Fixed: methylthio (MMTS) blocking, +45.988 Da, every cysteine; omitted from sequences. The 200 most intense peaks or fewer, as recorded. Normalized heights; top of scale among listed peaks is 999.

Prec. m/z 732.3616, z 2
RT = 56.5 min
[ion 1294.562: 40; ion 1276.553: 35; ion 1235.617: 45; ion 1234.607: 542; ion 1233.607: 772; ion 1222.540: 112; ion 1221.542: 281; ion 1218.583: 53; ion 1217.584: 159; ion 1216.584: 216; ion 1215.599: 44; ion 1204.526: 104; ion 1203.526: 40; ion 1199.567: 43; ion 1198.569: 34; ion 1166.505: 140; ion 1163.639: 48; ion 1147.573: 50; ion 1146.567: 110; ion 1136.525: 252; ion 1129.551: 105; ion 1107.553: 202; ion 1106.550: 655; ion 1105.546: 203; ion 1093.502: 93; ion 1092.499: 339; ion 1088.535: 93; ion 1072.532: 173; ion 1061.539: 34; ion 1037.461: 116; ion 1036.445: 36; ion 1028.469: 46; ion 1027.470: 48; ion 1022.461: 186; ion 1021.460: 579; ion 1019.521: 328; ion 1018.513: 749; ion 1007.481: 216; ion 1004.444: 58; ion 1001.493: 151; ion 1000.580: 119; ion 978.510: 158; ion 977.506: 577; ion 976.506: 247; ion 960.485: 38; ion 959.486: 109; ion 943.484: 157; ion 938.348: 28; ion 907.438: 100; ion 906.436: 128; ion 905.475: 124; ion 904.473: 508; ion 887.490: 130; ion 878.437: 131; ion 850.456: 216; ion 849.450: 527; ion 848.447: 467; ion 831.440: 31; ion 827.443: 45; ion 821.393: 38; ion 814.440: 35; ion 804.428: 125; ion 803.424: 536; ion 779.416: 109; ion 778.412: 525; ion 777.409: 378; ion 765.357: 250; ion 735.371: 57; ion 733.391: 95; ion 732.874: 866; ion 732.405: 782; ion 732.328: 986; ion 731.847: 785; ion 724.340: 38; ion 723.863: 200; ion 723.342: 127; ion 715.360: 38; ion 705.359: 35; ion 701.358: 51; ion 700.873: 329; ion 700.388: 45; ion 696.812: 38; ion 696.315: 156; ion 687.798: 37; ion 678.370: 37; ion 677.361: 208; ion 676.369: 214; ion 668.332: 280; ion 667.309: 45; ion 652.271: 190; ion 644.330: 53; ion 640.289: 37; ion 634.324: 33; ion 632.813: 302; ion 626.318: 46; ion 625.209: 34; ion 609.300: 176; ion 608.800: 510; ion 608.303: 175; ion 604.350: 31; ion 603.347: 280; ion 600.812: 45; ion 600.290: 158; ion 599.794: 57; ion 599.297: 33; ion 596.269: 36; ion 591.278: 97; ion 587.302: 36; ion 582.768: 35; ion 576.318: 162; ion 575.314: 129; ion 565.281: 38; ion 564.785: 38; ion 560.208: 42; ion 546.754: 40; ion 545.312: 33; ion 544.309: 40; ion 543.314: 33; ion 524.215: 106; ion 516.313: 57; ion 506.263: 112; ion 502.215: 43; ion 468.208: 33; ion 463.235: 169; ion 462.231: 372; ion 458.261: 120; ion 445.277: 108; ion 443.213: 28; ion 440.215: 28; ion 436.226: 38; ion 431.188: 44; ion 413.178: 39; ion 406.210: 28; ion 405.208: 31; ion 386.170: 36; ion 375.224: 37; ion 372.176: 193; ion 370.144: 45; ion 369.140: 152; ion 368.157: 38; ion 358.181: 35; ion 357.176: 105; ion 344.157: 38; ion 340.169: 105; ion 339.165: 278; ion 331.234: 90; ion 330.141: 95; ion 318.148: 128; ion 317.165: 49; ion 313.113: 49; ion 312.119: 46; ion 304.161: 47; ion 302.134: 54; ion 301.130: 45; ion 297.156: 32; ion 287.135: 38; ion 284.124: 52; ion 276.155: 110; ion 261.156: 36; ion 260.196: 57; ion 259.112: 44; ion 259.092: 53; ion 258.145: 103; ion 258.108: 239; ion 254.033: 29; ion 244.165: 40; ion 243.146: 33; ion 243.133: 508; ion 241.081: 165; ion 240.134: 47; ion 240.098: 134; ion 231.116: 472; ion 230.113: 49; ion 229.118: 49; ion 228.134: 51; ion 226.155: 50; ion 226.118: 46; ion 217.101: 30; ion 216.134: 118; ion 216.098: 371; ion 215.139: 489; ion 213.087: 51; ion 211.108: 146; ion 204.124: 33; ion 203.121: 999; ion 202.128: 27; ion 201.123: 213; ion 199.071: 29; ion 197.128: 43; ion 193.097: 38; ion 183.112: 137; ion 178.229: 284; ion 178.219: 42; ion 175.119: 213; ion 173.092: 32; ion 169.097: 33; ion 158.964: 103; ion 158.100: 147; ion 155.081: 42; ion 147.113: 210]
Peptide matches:
1. MVSQNTAESANALK, 0.99
PTMs: none
Monoisotopic mass: 1462.7086 Da
Intensity explained: 25%
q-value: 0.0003
Neutral mass: 1462.709 Da
Order taken from the database: M1-V2, A7-E8
Matched peaks: 147.113 y1, 203.121 a2, 204.124 a2 iso1, 231.116 b2, 260.196 y2, 284.124 internal TAE-H2O, 287.135 internal NTA, 302.134 internal TAE, 318.148 b3, 330.141 internal SQN, 331.234 y3, 344.157 internal QNT, 431.188 internal SQNT, 445.277 y4, 516.313 y5, 564.785 y11-H2O 2+, 565.281 y11-H2O 2+ iso1, 603.347 y6, 604.350 y6 iso1, 608.303 y12-H2O 2+, 715.360 y7-NH3, 803.424 y8, 804.428 y8 iso1, 904.473 y9, 905.475 y9 iso1, 1001.493 y10-NH3, 1018.513 y10, 1019.521 y10 iso1, 1129.551 y11-NH3, 1146.567 y11, 1147.573 y11 iso1, 1204.526 b12, 1215.599 y12-H2O, 1216.584 y12-NH3, 1217.584 y12-NH3 iso1, 1218.583 y12-NH3 iso2, 1233.607 y12, 1234.607 y12 iso1, 1235.617 y12 iso2

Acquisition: organism=Mus musculus. Conditions of this sample: strain: TSGFP trophoblast stem cell line; material: trophoblast stem cells; genotype: Tbl1x-3xFlag overexpression; treatment: PD0325901; dose: 3 µM; extract: anti-FLAG co-immunoprecipitation of nuclear extract, on-bead digest; method: Orbitrap Fusion Lumos. The enzyme used for digestion was trypsin. How were the ions fragmented? By HCD.